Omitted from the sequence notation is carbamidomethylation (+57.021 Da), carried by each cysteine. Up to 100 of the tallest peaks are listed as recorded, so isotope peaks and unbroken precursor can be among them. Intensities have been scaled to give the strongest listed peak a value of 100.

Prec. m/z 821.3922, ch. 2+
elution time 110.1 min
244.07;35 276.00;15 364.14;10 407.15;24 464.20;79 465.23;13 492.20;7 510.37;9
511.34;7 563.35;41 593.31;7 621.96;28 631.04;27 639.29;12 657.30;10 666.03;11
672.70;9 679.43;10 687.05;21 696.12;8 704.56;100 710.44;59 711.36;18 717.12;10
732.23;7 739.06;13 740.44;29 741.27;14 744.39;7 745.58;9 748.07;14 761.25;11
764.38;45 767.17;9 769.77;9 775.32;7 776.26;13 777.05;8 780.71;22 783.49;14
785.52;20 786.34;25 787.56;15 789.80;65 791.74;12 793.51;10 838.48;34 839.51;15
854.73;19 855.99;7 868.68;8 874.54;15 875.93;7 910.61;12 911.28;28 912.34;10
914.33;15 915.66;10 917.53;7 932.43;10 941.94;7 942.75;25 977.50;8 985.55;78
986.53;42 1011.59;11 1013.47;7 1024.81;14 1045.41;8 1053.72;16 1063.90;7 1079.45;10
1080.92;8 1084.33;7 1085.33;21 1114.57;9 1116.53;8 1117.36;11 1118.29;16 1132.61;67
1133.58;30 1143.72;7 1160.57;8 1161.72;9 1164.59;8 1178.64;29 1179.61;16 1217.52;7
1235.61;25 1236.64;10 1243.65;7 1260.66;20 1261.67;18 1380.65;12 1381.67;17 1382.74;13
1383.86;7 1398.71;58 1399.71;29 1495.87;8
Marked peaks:
704.56 → y11^2+
464.20 → y4
985.55 → y8
1132.61 → y9
710.44 → y6
1398.71 → b11
986.53 → y8 iso1
563.35 → y5
244.07 → y2
838.48 → y7
1133.58 → y9 iso1
1399.71 → b11 iso1
1178.64 → b9
631.04 → y10^2+
786.34 → b6-H2O
1235.61 → b10
407.15 → y3
1260.66 → y10
1261.67 → y10 iso1
711.36 → y6 iso1
1381.67 → b11-NH3
1179.61 → b9 iso1
914.33 → b7-H2O
839.51 → y7 iso1
748.07 → y12^2+
1382.74 → b11-NH3 iso1
465.23 → y4 iso1
1380.65 → b11-H2O
639.29 → b5-H2O
1079.45 → b8
657.30 → b5
1236.64 → b10 iso1
932.43 → b7
364.14 → b3-H2O
510.37 → b4
1160.57 → b9-H2O
1243.65 → y10-NH3
1217.52 → b10-H2O
492.20 → b4-H2O
Sequences that fit:
#1 FSFQM[+15.9949]FQFVGYPK (prob. 0.99)
Modifications: oxidation on M5 | Molecular formula: C81H108N16O19S | Monoisotopic mass: 1640.7697 Da | Mass error: +0.1 ppm | Explained intensity: 57% | Cleavages seen: 11 of 12 | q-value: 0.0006 | Precursor neutral mass: 1640.770 Da | Order not fixed by the main ion series: P12-K13

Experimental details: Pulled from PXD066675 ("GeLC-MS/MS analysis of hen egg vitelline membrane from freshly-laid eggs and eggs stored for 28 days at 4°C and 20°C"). Sample: Gallus gallus. Sample conditions: strain: Lohmann Tradition laying hens; material: egg vitelline membrane; time: 28 days storage; treatment: storage at 20 °C. Digestion enzyme: trypsin. The mass spectrometer was LTQ Orbitrap Velos. Fragment m/z values are accurate only to about 0.5.